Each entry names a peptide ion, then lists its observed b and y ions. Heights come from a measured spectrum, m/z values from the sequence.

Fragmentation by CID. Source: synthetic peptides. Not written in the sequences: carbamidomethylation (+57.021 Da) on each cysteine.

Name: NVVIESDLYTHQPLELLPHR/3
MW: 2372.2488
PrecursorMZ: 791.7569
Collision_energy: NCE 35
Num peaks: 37
261.661 1 y(4)++
312.178 2 y(2)
313.187 9 b(3)
382.724 1 y(6)++
409.231 11 y(3)
426.271 3 b(4)
487.793 3 y(8)++
522.315 6 y(4)
551.822 2 y(9)++
555.314 1 b(5)
620.352 3 y(10)++
635.399 6 y(5)
636.317 3 b(11)++
642.346 10 b(6)
670.875 5 y(11)++
700.346 3 b(12)++
748.873 4 b(13)++
752.407 5 y(12)++
757.373 5 b(7)
764.441 12 y(6)
805.415 2 b(14)++
808.949 4 y(13)++
866.462 5 y(14)++
870.457 12 b(8)
877.525 2 y(7)
909.979 15 y(15)++
926.478 9 b(16)++
974.578 37 y(8)
983.020 7 b(17)++
1031.042 71 y(17)++
1033.520 3 b(9)
1080.576 100 y(18)++
1100.076 2 b(19)++
1102.637 1 y(9)
1134.568 2 b(10)
1271.627 2 b(11)
1399.685 2 b(12)

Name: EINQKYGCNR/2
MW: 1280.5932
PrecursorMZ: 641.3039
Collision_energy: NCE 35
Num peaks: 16
243.134 9 b(2)
289.162 4 y(2)
357.177 4 b(3)
449.193 7 y(3)
463.219 2 y(7)++
485.235 5 b(4)
506.214 58 y(4)
520.241 49 y(8)++
576.783 33 y(9)++
613.330 11 b(5)
669.277 100 y(5)
776.394 13 b(6)
797.372 31 y(6)
925.431 18 y(7)
1039.474 9 y(8)
1107.489 4 b(9)

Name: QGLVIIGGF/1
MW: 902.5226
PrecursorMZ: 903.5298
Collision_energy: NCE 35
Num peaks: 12
280.129 7 y(3)
299.171 9 b(3)
393.213 15 y(4)
398.240 33 b(4)
506.297 53 y(5)
511.324 82 b(5)
605.366 18 y(6)
624.408 100 b(6)
681.429 29 b(7)
718.450 9 y(7)
738.451 95 b(8)
775.471 4 y(8)